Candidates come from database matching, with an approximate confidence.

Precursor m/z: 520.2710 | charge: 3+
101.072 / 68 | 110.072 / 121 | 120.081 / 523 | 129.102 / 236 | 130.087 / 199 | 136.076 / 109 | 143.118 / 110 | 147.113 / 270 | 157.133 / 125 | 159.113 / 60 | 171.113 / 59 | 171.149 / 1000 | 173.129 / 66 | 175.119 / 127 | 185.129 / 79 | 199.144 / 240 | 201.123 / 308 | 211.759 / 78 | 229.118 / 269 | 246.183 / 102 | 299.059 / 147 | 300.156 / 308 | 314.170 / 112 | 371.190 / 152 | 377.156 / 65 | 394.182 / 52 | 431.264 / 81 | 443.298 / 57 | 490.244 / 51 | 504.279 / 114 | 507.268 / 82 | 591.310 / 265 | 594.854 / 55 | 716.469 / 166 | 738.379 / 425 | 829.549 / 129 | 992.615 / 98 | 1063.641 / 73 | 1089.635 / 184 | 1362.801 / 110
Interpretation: QHQLQSVFSSLER
Estimated confidence: near certain
Calculated mass: 1557.7900 Da; Share of listed intensity explained: 28%; Cleavages seen: 6 of 12; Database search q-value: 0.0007; Protein: 2-dehydropantoate 2-reductase (panE, O34661); Protein positions: 75-87; Order not fixed by the main ion series: Q1-Q3, Q5-V7, S10-E12
Assignments: a1 at 101.072 | imm. H at 110.072 | imm. F at 120.081 | y1 at 175.119 | b3-NH3 at 377.156 | b3 at 394.182 | b4-NH3 at 490.244 | y4 at 504.279 | b4 at 507.268 | y5 at 591.310 | y6 at 738.379

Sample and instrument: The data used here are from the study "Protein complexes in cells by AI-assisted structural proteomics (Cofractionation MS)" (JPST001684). Organism: Bacillus subtilis subsp. subtilis str. 168. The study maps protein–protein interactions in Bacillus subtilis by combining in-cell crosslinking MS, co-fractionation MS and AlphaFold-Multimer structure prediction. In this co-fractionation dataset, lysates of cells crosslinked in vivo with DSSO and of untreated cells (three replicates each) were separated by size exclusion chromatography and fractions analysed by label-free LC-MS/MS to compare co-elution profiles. Conditions of this sample: strain: 168. The sample was digested using trypsin. Acquisition was done on Q Exactive.